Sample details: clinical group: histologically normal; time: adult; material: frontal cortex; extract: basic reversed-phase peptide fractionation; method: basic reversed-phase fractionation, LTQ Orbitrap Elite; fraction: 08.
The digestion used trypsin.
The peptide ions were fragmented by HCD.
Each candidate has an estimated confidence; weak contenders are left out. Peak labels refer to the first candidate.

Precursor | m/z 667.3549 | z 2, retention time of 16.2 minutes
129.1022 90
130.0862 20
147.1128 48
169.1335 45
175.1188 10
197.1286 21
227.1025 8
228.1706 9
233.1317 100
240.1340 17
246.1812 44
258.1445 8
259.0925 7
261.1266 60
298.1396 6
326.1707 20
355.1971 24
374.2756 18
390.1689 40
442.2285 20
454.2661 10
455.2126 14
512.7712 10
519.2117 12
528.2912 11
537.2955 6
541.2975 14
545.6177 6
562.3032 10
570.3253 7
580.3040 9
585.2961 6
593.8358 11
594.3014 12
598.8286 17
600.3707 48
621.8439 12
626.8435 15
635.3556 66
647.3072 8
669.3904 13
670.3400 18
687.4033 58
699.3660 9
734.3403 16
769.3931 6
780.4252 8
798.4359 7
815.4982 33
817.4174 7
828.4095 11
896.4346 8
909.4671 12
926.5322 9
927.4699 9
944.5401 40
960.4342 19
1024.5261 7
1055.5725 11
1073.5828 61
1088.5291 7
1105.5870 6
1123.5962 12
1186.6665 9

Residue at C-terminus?
K, lysine.

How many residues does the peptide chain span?
11 residues.

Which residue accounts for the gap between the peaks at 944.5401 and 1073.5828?
The gap comes to 129.0427. The residue that fits is glutamate (E), residue mass 129.0426.

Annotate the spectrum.
y1 +K: 147.1128
y2 +V: 246.1812
y3 +K: 374.2756
y5 +PE: 600.3707
y6 +S: 687.4033
y7 +K: 815.4982
y8 +E: 944.5401
y9 +E: 1073.5828
y9²⁺: 537.2955
y10 +L: 1186.6665
y10²⁺: 593.8358
b2 +M(+15.99)L: 261.1266
b3 +E: 390.1689
b4 +E: 519.2117
b5 +K: 647.3072
b6 +S: 734.3403
b8 +PE: 960.4342
b9 +K: 1088.5291
b10²⁺ +V: 594.3014
y1-H2O: 129.1022
y1-NH3: 130.0862
y2-H2O: 228.1706
y6-H2O: 669.3904
y8-H2O: 926.5322
y9-H2O: 1055.5725
y9-H2O²⁺: 528.2912
b2-CH4SO: 197.1286
b3-CH4SO: 326.1707
b4-CH4SO: 455.2126
b6-CH4SO: 670.3400
b8-CH4SO: 896.4346
b9-CH4SO: 1024.5261
b10-CH4SO: 1123.5962
b10-H2O²⁺: 585.2961
a2: 233.1317
precursor-CH4SO²⁺: 635.3556
PE internal: 227.1025
EK-H2O internal: 240.1340
EK internal: 258.1445
EE internal: 259.0925
PEK internal: 355.1971
EKSP internal: 442.2285
PEKV internal: 454.2661

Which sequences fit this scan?
M(+15.99)LEEKSPEKVK
Est. probability: 0.99